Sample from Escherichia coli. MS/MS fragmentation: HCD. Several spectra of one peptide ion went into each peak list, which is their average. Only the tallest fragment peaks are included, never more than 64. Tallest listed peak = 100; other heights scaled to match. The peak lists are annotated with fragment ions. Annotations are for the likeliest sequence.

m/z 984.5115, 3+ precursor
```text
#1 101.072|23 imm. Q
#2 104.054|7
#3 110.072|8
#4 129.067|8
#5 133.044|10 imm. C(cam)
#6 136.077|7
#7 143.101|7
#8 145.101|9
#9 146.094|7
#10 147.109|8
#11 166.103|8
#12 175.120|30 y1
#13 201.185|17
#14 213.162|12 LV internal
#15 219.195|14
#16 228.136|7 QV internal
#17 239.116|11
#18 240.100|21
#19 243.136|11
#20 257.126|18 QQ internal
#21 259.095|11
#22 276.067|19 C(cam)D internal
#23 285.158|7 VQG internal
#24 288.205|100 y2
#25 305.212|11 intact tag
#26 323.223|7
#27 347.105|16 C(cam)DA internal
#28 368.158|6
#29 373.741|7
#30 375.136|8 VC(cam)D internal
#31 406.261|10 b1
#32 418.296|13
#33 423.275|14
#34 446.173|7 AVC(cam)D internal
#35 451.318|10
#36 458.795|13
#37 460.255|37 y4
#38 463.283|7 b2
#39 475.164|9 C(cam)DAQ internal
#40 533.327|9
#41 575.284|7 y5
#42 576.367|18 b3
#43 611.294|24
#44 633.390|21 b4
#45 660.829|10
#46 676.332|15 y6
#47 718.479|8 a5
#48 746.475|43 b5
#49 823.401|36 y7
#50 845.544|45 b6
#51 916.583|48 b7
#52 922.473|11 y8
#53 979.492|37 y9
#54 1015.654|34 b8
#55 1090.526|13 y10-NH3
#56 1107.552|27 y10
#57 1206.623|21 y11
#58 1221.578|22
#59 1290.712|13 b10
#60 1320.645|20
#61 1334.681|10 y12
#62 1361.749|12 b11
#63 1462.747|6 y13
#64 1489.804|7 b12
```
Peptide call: (itraq8)-TGLGLVAVC(cam)DAQQQVQGVFTDGDLR, probability 0.99
Elemental formula: C119[13C]7H207N36[15N]O42S; Explained intensity: 71%; Bond coverage: 22 of 24; Protein match: Arabinose 5-phosphate isomerase GutQ (gutQ, P17115); Residues whose order the peaks leave open: C9-D10, G22-D23